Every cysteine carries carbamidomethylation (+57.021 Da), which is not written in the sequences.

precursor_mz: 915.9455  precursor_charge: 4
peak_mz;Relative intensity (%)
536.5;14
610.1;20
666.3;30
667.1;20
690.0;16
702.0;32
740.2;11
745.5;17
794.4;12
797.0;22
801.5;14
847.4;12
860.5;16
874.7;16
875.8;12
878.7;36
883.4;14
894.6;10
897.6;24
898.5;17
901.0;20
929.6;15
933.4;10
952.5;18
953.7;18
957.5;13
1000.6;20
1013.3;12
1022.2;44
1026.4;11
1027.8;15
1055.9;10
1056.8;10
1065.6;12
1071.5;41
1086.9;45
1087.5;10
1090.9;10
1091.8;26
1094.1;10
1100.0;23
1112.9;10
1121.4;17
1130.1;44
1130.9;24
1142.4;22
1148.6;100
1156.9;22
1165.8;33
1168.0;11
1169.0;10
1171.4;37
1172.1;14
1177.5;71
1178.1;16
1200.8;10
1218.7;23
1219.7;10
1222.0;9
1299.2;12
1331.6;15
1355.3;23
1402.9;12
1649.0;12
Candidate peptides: {"VGSAEETAALAAFLASEEASYITGQQISADGGSMKSI": "90%"}
Modifications: none; Formula: C156H250N40O59S; Theoretical neutral mass: 3659.7513 Da; Precursor mass error: +0.4 ppm; Backbone bonds with an ion: 17 of 36; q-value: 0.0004; Species: Bacillus subtilis; Observed mass: 3659.753 Da; Order not fixed by the main ion series: V1-A8, A9-L10, A19-S20, G24-Q26, S28-A29, D30-I37
Explained peaks: 690.0 (y14++), 702.0 (b15++), 745.5 (b8+), 794.4 (y8+), 797.0 (y16++), 847.4 (y9-H2O+), 874.7 (b18++), 878.7 (y17++), 901.0 (b19-H2O++), 929.6 (b10+), 952.5 (y10+), 953.7 (b20++), 957.5 (y19++), 1000.6 (b11+), 1022.2 (y20++), 1065.6 (y11+), 1071.5 (b12+), 1086.9 (y21++), 1091.8 (b22++), 1130.1 (y22++), 1142.4 (b23++), 1165.8 (y23++), 1218.7 (b13+), 1219.7 (b13+ M+1), 1331.6 (y26++ or b14+), 1355.3 (b27++), 1402.9 (b15+), 1649.0 (b34-H2O++)

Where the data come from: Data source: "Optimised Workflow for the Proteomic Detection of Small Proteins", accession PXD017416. organism=Bacillus subtilis subsp. subtilis str. 168. Experimental condition: strain: 168 trp+; material: cells (intracellular proteins); extract: Arg-C digest; method: LTQ Orbitrap Elite, CID. Spectra were acquired by CID fragmentation. Fragment tolerance: 0.5 m/z.